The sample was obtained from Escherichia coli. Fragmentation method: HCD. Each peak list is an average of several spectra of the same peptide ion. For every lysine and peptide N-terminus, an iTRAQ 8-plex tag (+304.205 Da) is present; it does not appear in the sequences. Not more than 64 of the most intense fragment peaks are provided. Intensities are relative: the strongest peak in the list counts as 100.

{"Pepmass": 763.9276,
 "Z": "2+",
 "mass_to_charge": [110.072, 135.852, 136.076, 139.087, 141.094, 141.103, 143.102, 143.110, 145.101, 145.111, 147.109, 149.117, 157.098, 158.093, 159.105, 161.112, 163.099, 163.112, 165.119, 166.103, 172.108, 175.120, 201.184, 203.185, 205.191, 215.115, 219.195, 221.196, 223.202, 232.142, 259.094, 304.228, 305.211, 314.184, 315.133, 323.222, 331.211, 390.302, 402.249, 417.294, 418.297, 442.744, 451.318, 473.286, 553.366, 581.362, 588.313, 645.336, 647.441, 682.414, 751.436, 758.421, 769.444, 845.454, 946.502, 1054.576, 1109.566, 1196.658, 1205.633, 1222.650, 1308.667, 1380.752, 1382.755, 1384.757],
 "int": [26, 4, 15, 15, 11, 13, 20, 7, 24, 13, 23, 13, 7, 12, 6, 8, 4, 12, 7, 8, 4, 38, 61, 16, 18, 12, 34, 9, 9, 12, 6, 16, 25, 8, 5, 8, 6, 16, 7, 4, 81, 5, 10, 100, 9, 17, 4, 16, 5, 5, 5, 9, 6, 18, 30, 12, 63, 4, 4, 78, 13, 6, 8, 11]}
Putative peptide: LYTSLGDAAVGR
Match confidence: 99%
Molecular formula: C60[13C]7H111N18[15N]O21; Bond coverage: 11 of 11; From protein: Ribose-phosphate pyrophosphokinase (prs, P0A717); Residues: 23-34; Protein's organism: Escherichia coli
Fragment ions:
175.120	y1
232.142	y2
331.211	y3
402.249	y4
473.286	y5
588.313	y6
645.336	y7
758.421	y8
845.454	y9
946.502	y10
1109.566	y11
418.297	b1
581.362	b2
682.414	b3
769.444	b4
1054.576	b7
1196.658	b9
158.093	y1-NH3
215.115	y2-NH3
314.184	y3-NH3
751.436	b4-H2O
390.302	a1
553.366	a2
157.098	internal VG
315.133	internal GDAA
136.076	imm(Y)
305.211	cleaved tag